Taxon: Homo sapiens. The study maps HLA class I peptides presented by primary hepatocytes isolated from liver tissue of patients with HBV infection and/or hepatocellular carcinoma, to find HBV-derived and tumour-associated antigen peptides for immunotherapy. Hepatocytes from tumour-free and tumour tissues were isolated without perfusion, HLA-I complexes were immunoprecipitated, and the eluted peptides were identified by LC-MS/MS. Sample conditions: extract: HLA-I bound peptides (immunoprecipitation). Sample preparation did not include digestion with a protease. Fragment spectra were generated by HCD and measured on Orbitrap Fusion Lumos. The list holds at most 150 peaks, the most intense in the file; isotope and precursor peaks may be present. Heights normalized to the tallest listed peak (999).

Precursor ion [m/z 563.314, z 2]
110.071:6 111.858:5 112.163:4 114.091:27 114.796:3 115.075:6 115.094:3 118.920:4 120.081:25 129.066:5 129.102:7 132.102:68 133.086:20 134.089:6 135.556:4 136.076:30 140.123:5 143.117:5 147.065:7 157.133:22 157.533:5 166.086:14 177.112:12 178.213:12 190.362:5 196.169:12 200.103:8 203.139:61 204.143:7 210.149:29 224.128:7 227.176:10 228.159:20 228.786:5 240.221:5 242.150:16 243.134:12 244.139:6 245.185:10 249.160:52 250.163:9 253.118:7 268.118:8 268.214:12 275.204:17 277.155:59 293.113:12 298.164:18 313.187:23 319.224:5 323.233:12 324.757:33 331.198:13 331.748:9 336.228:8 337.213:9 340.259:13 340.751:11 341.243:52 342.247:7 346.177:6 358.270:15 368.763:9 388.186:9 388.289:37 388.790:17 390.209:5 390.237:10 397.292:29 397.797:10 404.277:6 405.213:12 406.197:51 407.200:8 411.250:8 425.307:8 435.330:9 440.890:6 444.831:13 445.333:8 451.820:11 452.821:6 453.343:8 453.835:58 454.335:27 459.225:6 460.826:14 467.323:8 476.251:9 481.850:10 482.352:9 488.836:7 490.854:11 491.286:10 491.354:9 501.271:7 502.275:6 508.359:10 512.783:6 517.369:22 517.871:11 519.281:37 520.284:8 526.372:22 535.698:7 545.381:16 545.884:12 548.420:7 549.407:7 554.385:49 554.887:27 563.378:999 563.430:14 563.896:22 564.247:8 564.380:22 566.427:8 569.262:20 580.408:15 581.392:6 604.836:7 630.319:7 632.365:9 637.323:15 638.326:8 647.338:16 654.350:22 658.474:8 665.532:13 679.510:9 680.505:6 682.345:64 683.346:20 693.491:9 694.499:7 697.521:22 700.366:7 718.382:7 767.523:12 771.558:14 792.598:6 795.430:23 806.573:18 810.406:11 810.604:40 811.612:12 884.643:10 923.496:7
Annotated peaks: 132.102 = y_1+ | 203.139 = y_2+ | 331.198 = y_3+ | 277.155 = b_2+ | 390.237 = b_3+ | 519.281 = b_4+ | 682.345 = b_5+ | 795.430 = b_6+ | 923.496 = b_7+ | 114.091 = y_1-H2O+ | 313.187 = y_3-H2O+ | 718.382 = y_6-H2O+ | 501.271 = b_4-H2O+ | 249.160 = a_2+ | 491.286 = a_4+ | 654.350 = a_5+ | 388.186 = internal-YLE-H2O | 405.213 = internal-YLQ | 406.197 = internal-YLE | 476.251 = internal-YLQA | 569.262 = internal-YLEY | 136.076 = imm Y | 115.094 = y_1-H2O+ isotope | 204.143 = y_2+ isotope | 250.163 = a_2+ isotope | 407.200 = internal-YLE isotope | 520.284 = b_4+ isotope | 683.346 = b_5+ isotope
Leading candidate: IYLEYLQAI
How sure: 99%
Runners-up: n/a
Mods: none; Intensity explained: 21%; Bonds covered: 7 of 8; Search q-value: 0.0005; From protein: ATP-binding cassette sub-family C member 2 (ABCC2, Q92887); Position in protein: 966-974; Taxon: Homo sapiens; Observed mass: 1124.613 Da